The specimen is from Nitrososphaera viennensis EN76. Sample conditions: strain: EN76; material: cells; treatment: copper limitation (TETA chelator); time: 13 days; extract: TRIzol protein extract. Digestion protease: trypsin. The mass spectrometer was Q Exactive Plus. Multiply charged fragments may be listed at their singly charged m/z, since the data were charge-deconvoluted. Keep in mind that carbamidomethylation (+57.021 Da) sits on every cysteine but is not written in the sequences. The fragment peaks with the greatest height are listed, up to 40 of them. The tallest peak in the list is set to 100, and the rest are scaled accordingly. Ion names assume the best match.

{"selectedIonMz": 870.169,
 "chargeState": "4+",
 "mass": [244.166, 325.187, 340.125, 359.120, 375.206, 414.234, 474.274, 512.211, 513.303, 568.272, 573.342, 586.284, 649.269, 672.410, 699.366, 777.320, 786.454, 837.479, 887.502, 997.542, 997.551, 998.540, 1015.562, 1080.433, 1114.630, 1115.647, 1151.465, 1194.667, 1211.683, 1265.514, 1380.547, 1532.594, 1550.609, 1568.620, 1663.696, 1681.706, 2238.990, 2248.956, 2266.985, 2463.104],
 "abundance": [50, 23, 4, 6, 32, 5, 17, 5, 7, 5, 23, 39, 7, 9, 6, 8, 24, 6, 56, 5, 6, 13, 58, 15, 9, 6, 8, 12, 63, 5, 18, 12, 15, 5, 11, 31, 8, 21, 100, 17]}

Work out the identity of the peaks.
| m/z | ion |
|---|---|
| 244.166 | y2 |
| 375.206 | y3 |
| 474.274 | y4 |
| 573.342 | y5 |
| 672.410 | y6 |
| 786.454 | y7 |
| 887.502 | y8 |
| 1015.562 | y9 |
| 1114.630 | y10 |
| 1211.683 | y11 |
| 340.125 | b3 |
| 512.211 | b5 |
| 649.269 | b6 |
| 777.320 | b7 |
| 1080.433 | b10 |
| 1151.465 | b11 |
| 1265.514 | b12 |
| 1380.547 | b13 |
| 1568.620 | b15 |
| 1681.706 | b16 |
| 2266.985 | b22 |
| 2463.104 | b24 |
| 997.551 | y9-H2O |
| 998.540 | y9-NH3 |
| 997.542 | y19-NH3(2+) |
| 1550.609 | b15-H2O |
| 1663.696 | b16-H2O |
| 2248.956 | b22-H2O |
| 2238.990 | a22 |
| 325.187 | internal PVQ |
| 359.120 | internal DDGA |
| 414.234 | internal TNVV |

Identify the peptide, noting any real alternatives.
#1 SHDTAHQTSDANDSTIKVDDGAPVQTNVVVMPK - near certain